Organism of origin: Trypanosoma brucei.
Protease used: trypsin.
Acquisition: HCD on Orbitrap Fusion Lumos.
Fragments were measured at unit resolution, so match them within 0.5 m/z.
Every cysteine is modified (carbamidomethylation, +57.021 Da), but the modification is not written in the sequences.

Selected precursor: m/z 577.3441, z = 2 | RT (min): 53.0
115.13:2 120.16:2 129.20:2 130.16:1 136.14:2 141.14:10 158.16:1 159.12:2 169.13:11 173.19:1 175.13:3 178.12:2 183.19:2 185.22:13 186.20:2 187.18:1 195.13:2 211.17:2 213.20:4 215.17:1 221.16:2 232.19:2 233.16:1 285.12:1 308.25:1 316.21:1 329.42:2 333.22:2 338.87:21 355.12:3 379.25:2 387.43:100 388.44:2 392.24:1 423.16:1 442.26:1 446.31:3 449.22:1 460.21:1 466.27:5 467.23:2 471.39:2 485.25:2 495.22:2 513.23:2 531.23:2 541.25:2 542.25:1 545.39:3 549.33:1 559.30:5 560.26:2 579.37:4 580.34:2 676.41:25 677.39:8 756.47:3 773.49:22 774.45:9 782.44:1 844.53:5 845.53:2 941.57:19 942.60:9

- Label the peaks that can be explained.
  y1 +R (175.13) | y4 +SFG (466.27) | y5 +L (579.37) | y6 +P (676.41) | y6(2+) (338.87) | y7 +P (773.49) | y7(2+) (387.43) | y8 +A (844.53) | y9 +P (941.57) | b2 +LV (213.20) | y7-NH3 (756.47) | a2 (185.22) | y5 M+1 (580.34) | y6 M+1 (677.39) | y7 M+1 (774.45) | y8 M+1 (845.53) | y9 M+1 (942.60)

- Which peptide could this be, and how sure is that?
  {"LVPAPPLSFGR": "almost certain"}

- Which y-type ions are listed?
  y1, y4, y5, y6, y7, y8 and y9.

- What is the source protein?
  EngB-type G domain-containing protein (Tb07.22O10.800, Q57XL1), residues 140 to 150.

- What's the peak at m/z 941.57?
  You are looking at y9 at m/z 941.57, which corresponds to the last 9 residues (PAPPLSFGR), charge 1+.